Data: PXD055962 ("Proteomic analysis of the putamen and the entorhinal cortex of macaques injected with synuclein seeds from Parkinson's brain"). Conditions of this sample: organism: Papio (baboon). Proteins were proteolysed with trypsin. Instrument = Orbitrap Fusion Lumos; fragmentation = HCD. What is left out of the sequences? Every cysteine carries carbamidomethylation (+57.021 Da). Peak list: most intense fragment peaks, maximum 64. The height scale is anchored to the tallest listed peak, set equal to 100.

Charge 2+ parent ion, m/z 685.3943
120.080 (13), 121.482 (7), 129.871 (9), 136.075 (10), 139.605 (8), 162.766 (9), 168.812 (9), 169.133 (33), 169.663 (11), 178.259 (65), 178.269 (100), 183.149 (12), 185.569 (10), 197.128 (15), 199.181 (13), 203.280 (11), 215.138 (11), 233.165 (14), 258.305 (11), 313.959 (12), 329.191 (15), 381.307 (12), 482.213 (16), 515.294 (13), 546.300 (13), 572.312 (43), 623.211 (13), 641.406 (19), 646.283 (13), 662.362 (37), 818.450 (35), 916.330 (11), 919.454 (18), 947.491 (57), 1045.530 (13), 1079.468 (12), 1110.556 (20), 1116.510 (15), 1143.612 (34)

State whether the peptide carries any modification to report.
No, none.

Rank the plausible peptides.
- LLPVEGVFSVPGR	firm

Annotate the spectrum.
329.191 -> y3; 515.294 -> y5; 662.362 -> y6; 818.450 -> y8; 947.491 -> y9; 1143.612 -> y11; 572.312 -> y11^2+; 199.181 -> a2; 120.080 -> Imm-F

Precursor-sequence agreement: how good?
We calculate m/z 685.3955, so the error is -1.8 ppm.